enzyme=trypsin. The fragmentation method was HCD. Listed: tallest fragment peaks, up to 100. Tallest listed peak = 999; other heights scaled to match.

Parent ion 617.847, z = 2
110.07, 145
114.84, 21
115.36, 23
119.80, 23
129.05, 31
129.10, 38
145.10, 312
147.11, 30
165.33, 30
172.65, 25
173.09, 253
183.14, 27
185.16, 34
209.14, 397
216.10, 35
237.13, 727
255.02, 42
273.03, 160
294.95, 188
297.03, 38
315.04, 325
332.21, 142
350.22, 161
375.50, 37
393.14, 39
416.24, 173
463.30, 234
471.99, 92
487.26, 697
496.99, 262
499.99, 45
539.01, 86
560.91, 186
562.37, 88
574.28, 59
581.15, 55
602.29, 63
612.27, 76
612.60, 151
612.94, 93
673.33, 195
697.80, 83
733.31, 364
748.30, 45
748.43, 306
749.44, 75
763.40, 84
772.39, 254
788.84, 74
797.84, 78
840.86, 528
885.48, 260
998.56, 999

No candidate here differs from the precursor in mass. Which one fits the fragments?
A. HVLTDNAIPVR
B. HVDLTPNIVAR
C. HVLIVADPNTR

Answer: C (HVLIVADPNTR).

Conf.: 99%
Labelled peaks:
* 110.07 = Imm-H
* 209.14 = a2
* 216.10 = int. NT
* 237.13 = b2
* 332.21 = b3-18
* 350.22 = b3
* 463.30 = b4
* 487.26 = y4
* 562.37 = b5
* 602.29 = y5
* 673.33 = y6
* 748.43 = b7
* 772.39 = y7
* 885.48 = y8
* 998.56 = y9